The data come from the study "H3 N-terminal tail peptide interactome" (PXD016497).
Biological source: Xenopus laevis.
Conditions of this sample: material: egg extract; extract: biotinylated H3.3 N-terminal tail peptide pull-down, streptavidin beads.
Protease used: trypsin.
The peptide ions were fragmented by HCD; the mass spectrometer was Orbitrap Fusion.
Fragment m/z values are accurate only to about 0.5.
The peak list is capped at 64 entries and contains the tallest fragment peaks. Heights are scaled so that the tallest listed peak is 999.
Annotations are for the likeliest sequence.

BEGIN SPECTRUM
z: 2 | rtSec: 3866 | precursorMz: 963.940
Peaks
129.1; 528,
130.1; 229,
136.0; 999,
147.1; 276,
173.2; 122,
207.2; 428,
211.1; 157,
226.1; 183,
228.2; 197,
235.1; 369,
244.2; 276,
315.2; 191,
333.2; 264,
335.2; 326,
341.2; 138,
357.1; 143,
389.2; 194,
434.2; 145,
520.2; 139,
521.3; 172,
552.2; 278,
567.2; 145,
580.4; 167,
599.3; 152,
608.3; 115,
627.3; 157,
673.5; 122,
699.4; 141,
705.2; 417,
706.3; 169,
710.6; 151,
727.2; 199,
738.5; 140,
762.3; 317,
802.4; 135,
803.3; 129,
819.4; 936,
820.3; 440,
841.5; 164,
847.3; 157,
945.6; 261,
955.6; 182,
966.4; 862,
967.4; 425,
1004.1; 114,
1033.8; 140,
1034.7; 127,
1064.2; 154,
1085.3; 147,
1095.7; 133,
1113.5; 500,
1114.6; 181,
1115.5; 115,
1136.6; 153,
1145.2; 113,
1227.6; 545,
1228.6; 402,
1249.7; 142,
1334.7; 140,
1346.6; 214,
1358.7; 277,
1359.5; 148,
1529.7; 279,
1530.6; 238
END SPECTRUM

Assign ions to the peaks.
147.1 is y1 +K | 333.2 is y3 +SV | 434.2 is y4 +T | 521.3 is y5 +S | 608.3 is y6 +S | 705.2 is y7 +P | 762.3 is y8 +G | 819.4 is y9 +G | 966.4 is y10 +F | 1113.5 is y11 +F | 1227.6 is y12 +N | 1358.7 is y13 +M | 1529.7 is y15 +GN | 235.1 is b2 +AY | 129.1 is y1-18 | 228.2 is y2-18 | 315.2 is y3-18 | 552.2 is b5-17 | 207.2 is a2 | 136.0 is Y immonium | 706.3 is y7 M+1 | 820.3 is y9 M+1 | 967.4 is y10 M+1 | 1114.6 is y11 M+1 | 1228.6 is y12 M+1 | 1359.5 is y13 M+1 | 1530.6 is y15 M+1

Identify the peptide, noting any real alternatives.
AYYGNMNFFGGPSSTSVK (prob. 99%)

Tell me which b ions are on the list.
b2.